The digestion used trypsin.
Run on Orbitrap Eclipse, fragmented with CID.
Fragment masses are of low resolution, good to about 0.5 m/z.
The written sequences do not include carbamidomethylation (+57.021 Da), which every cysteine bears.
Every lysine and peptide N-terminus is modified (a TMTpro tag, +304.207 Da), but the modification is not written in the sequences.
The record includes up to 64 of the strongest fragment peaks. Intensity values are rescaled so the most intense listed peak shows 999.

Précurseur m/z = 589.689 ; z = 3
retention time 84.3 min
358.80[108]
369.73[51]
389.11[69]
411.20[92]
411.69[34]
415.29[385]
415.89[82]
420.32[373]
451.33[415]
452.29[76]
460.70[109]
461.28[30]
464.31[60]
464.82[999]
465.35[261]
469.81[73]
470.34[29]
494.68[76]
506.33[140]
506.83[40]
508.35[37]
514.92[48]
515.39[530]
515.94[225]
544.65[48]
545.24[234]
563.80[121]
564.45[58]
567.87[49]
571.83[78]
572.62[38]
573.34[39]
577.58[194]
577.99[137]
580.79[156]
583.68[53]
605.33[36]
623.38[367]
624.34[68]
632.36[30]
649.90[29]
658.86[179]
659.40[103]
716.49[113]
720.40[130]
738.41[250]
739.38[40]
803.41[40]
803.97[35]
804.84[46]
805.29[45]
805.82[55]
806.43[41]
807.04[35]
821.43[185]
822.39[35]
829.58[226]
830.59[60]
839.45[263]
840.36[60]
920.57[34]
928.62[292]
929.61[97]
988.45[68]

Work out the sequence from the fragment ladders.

The neutral mass calculated from the precursor m/z 589.689 and charge 3+ is 1766.045 Da.

Stepping through the y ions from the C-terminus, beginning from water plus a proton (19.018):
y1 451.33: +432.31 = K(+304.21)
y2 508.35: +57.02 = G
y3 623.38: +115.03 = D
y4 738.41: +115.03 = D
y5 839.45: +101.04 = T
MH+ minus the last y ion: 927.60 = an unread stretch

The b ladder begins at 1.007 (a proton) and is read from the N-terminus:
b? 716.49: +715.48 = an unread stretch
b? 829.58: +113.09 = L/I
b? 928.62: +99.04 = V

These singly charged ions give only part of the sequence: <gap 715.48>LVTDDGK. Any L could be I.

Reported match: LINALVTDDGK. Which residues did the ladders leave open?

715.48: [+304.2071]-LINA, 715.455 by calculation
Peptide mass: 1766.043 Da (calculated).

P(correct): 0.99
Fragment matches: y4++ (369.73); y5-H2O++ (411.20); b5++ (415.29); y5++ (420.32); y1 (451.33); y1 13C (452.29); b6++ (464.82); y6++ (469.81); b7-H2O++ (506.33); y2 (508.35); b7++ (515.39); y3-H2O (605.33); y3 (623.38); y3 13C (624.34); b10++ (658.86); b4 (716.49); y4-H2O (720.40); y4 (738.41); y4 13C (739.38); y5-H2O (821.43); b5 (829.58); b5 13C (830.59); y5 (839.45); y5 13C (840.36); b6 (928.62); b6 13C (929.61)